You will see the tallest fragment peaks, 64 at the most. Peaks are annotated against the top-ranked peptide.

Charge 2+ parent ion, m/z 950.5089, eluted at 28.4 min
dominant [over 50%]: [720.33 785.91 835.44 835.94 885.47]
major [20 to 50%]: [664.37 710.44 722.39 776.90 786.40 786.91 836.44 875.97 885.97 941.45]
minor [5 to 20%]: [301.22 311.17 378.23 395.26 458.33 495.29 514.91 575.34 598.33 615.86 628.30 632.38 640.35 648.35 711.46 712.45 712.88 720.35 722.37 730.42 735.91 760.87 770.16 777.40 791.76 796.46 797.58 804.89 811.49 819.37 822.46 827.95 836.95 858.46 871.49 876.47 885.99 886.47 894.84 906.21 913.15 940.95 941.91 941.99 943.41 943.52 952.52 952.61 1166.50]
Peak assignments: y4 at 458.33 | b7 at 710.44 | b8 at 811.49 | b15++ at 785.91 | b16++ at 835.44 | b10-NH3 at 952.52 | prec-H2O++ at 941.45 | b7 iso1 at 711.46
Proposed peptide: RAVGNIVTGTDEQTQVVL, probability 50%; alternatively another sequence or form, probability 50%

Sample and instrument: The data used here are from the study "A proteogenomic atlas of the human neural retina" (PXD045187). The sample is from Homo sapiens. Sample conditions: material: neural retina; clinical group: healthy (no visual impairment). Proteolytic enzyme: chymotrypsin. MS/MS acquired on timsTOF Pro 2. Low-resolution MS/MS; allow 0.5 m/z on fragment masses.